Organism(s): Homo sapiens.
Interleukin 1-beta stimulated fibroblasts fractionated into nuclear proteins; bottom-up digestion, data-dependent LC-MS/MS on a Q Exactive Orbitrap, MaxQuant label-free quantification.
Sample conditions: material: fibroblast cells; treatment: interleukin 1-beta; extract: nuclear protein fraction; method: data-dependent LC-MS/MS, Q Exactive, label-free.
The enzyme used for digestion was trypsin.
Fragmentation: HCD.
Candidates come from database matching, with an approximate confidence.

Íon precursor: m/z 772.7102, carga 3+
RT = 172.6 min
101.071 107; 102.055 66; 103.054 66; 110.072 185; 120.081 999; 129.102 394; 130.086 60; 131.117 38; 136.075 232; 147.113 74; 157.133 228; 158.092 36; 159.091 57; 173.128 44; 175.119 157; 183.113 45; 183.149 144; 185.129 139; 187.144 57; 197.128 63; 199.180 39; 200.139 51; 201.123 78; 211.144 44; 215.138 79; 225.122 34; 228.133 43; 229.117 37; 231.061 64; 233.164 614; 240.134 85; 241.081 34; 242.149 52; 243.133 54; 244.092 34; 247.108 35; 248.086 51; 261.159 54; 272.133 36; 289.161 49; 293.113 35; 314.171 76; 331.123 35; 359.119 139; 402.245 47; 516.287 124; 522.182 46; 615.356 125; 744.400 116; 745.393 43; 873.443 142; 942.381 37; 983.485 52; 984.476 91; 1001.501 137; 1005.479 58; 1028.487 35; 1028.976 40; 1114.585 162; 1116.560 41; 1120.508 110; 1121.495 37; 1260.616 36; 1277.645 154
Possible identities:
- FIN[+0.9840]DQYEKYLQEEVNINR, 65%
- FINDQ[+0.9840]YEKYLQEEVNINR, 35%
Organism: Homo sapiens
Neutral mass: 2315.109 Da
Assignments (first sequence): Imm-Q at 101.071, Imm-E at 102.055, Imm-F at 120.081, Imm-Y at 136.075, y1-NH3 at 158.092, y1 at 175.119, NI-CO internal at 200.139, IN[+0.9840]-CO internal at 201.123, NI internal at 228.133, IN[+0.9840] internal at 229.117, N[+0.9840]D internal at 231.061, a2 at 233.164, LQ internal at 242.149, DQ internal at 244.092, b2 at 261.159, y2-NH3 at 272.133, y2 at 289.161, YE internal at 293.113, N[+0.9840]DQ internal at 359.119, y3 at 402.245, y4 at 516.287, N[+0.9840]DQY internal at 522.182, y5 at 615.356, y6 at 744.400, y7 at 873.443, y8-H2O at 983.485, y8-NH3 at 984.476, y8 at 1001.501, b16-H2O++ at 1005.479, y16++ at 1028.487, y9 at 1114.585, y10-NH3 at 1260.616, y10 at 1277.645